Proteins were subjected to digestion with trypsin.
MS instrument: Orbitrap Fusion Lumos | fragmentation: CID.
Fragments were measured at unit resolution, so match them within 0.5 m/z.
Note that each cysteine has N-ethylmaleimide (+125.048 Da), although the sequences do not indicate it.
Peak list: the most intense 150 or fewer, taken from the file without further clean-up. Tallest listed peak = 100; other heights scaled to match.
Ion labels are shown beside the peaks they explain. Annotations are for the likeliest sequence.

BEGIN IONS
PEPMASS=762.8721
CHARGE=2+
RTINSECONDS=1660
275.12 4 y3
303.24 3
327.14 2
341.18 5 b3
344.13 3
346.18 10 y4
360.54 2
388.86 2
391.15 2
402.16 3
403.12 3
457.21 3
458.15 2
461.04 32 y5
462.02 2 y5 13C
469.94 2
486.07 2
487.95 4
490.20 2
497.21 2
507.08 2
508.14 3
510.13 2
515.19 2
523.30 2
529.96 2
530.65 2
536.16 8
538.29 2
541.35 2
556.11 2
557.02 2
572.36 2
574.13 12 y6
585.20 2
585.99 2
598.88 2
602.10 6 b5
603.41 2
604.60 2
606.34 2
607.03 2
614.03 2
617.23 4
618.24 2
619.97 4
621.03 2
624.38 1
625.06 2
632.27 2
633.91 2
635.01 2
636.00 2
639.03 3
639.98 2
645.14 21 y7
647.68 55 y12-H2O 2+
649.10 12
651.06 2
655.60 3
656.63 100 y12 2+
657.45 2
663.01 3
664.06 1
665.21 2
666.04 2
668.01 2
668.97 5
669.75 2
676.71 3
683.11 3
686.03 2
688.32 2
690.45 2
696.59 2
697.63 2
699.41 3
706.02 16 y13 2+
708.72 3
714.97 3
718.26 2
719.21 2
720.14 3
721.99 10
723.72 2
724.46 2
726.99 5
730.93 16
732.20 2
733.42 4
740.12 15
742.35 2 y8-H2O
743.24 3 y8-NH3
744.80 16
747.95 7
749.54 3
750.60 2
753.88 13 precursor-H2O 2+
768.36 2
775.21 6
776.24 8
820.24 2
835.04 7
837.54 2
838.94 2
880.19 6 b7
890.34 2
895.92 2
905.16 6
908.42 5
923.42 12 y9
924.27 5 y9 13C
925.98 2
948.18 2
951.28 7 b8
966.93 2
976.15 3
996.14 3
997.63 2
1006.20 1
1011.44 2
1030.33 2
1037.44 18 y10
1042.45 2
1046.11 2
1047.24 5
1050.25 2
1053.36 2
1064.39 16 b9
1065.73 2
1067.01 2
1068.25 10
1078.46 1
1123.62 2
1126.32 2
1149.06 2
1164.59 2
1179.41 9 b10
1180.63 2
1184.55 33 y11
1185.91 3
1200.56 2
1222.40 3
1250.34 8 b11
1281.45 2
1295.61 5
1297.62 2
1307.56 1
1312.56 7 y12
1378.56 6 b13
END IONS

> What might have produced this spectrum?
IVQM(+15.99)NYDAIDAGAK
Match probability: 99%
Not ruled out: none